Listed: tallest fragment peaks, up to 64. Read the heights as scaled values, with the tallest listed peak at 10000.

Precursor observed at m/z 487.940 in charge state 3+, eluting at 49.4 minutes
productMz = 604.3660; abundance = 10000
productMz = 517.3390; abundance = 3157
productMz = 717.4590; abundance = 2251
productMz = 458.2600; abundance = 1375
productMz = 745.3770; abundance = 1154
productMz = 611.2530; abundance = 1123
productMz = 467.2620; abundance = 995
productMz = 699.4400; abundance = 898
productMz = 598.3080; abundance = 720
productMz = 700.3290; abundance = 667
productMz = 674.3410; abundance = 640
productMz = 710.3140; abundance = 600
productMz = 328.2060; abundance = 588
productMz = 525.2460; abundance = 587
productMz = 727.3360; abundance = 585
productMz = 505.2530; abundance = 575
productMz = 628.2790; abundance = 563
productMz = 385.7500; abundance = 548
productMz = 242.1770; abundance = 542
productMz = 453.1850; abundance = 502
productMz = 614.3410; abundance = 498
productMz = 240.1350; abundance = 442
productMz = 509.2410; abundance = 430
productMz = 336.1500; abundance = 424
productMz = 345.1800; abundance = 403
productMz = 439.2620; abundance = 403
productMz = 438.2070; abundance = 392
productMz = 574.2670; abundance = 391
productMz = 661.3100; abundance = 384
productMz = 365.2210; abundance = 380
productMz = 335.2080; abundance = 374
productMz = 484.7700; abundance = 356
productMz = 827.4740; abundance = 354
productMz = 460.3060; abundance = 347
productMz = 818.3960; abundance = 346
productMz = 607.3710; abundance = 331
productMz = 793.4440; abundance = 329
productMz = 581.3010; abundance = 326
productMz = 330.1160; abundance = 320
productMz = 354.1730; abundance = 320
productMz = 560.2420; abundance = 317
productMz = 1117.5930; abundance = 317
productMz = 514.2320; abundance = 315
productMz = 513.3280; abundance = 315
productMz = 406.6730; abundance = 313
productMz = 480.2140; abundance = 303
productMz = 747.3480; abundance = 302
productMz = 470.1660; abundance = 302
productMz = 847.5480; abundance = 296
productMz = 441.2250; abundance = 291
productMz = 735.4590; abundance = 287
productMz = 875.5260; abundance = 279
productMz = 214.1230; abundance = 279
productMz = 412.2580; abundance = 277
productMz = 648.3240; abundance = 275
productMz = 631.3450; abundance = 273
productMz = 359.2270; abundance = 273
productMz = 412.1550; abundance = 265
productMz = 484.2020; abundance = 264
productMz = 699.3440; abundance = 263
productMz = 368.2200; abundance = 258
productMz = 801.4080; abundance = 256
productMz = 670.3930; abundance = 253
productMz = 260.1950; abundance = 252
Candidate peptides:
#1 VNLMESALSGSILK | good
Modifications: none | Elemental formula: C63H112N16O21S | Monoisotopic mass: 1460.7909 Da | Matched intensity: 44% | Bond coverage: 6 of 13 | Precursor neutral mass: 1460.798 Da | Order not shown by the fragments: V1-E5, S6-A7, S11-I12, L13-K14
Interpreted peaks: 604.3660 = y6, 517.3390 = y5, 717.4590 = y7, 699.4400 = y7-H2O, 727.3360 = b7-H2O, 460.3060 = y4, 1117.5930 = y11-H2O, 441.2250 = b4-NH3, 875.5260 = y9, 359.2270 = y7²⁺, 260.1950 = y2

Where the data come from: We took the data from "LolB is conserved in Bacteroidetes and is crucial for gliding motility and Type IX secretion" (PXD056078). The sample comes from Flavobacterium johnsoniae. Digested with trypsin. Acquisition was done on timsTOF Pro.